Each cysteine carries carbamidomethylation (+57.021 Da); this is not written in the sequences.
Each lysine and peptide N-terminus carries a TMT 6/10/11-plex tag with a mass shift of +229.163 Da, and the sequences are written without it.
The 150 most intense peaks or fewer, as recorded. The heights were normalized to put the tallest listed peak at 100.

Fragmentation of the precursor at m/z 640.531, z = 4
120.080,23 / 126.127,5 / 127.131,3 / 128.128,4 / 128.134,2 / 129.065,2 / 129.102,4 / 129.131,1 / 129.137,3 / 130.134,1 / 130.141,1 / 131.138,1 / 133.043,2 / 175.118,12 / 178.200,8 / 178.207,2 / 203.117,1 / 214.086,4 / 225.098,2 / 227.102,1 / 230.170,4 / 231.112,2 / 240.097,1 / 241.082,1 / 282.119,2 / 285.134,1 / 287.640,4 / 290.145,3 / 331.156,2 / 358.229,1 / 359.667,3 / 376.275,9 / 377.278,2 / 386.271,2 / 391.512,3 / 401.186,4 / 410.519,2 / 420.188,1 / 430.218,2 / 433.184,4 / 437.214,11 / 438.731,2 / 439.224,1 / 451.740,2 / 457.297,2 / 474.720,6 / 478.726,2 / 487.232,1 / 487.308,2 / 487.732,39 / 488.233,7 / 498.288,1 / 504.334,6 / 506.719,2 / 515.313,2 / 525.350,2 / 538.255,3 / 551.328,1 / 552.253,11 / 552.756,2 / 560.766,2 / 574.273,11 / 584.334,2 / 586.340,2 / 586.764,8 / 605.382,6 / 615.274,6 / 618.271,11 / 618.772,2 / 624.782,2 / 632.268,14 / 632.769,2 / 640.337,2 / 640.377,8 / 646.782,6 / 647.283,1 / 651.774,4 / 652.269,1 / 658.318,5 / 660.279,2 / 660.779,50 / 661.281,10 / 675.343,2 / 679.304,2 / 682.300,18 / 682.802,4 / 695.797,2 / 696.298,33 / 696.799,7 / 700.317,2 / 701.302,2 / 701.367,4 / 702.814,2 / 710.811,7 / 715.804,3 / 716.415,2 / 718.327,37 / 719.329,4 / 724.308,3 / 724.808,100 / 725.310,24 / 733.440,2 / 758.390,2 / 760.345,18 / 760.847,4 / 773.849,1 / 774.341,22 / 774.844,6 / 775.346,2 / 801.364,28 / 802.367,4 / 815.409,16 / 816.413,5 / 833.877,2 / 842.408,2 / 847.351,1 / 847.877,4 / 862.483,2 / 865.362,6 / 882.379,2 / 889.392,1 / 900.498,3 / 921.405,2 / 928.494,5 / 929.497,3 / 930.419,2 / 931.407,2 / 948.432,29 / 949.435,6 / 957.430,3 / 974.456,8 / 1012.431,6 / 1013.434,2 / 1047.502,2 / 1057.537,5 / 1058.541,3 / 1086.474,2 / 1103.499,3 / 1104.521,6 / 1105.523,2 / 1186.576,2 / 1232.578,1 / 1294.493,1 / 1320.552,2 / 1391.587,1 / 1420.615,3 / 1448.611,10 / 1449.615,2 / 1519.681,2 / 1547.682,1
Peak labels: 175.118 y1 +R, 290.145 y2 +D, 437.214 y3 +F, 574.273 y4 +H, 287.640 y4++, 331.156 y5++ +S, 718.327 y6 +G, 359.667 y6++, 865.362 y7 +M[Oxidation], 433.184 y7++, 1012.431 y8 +F, 506.719 y8++, 386.271 b1 +R, 515.313 b2 +E, 675.343 b3 +C, 430.218 b5++ +PS, 974.456 b6 +D, 487.732 b6++, 1103.499 b7 +E, 552.253 b7++, 632.268 b8++ +C, 1320.552 b9 +G, 660.779 b9++, 1391.587 b10 +A, 696.298 b10++, 1448.611 b11 +G, 724.808 b11++, 1547.682 b12 +V, 774.341 b12++, 847.877 b13++ +F, 420.188 y3-NH3, 700.317 y6-H2O, 701.302 y6-NH3, 801.364 y7-CH4SO, 847.351 y7-H2O, 401.186 y7-CH4SO++, 948.432 y8-CH4SO, 474.720 y8-CH4SO++, 1047.502 y9-CH4SO, 1104.521 y10-CH4SO, 1232.578 y12-CH4SO, 498.288 b2-NH3, 658.318 b3-NH3, 842.408 b5-NH3, 957.430 b6-NH3, 478.726 b6-H2O++, 1086.474 b7-NH3, 651.774 b9-H2O++, 715.804 b11-H2O++, 1420.615 a11, 1519.681 a12, 129.065 GA internal, 225.098 SH internal, 282.119 GSH internal, 285.134 HF internal, 120.080 immonium F, 133.043 immonium C(cam), 230.170 intact tag, 126.127 reporter, 127.131 reporter, 128.128 reporter, 128.134 reporter, 129.131 reporter, 129.137 reporter, 130.134 reporter, 130.141 reporter, 131.138 reporter, 488.233 b6++ iso1, 552.756 b7++ iso1, 632.769 b8++ iso1, 661.281 b9++ iso1, 696.799 b10++ iso1, 719.329 y6 iso1, 725.310 b11++ iso1, 774.844 b12++ iso1, 775.346 b12++ iso2, 802.367 y7-CH4SO iso1, 949.435 y8-CH4SO iso1, 1013.434 y8 iso1, 1105.523 y10-CH4SO iso1, 1449.615 b11 iso1
Candidates:
1. RECPSDECGAGVFM[Oxidation]GSHFDR (99%)
Formula: C102[13C]4H160N31[15N]O36S3; Calculated mass: 2558.0940 Da; Share of listed intensity explained: 72%; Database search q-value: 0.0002

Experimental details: Organism of origin: Mus musculus. Study of how liver-specific loss of the biotin ligase Hlcs, which removes all biotin-dependent carboxylation, changes the liver proteome. Livers of 24 h fasted Hlcs floxed mice injected with eGFP (control) or iCre virus were pooled in one TMT 10-plex set and fractionated into 24 fractions. The sample: run type: fraction series; material: liver; genotype: Hlcs floxed; time: 24 h fasted; tmt mix: eGFP-injected control and iCre-injected Hlcs liver knockout; fraction: 10. The digestion used trypsin. MS/MS on Orbitrap Fusion Lumos, fragmentation by HCD.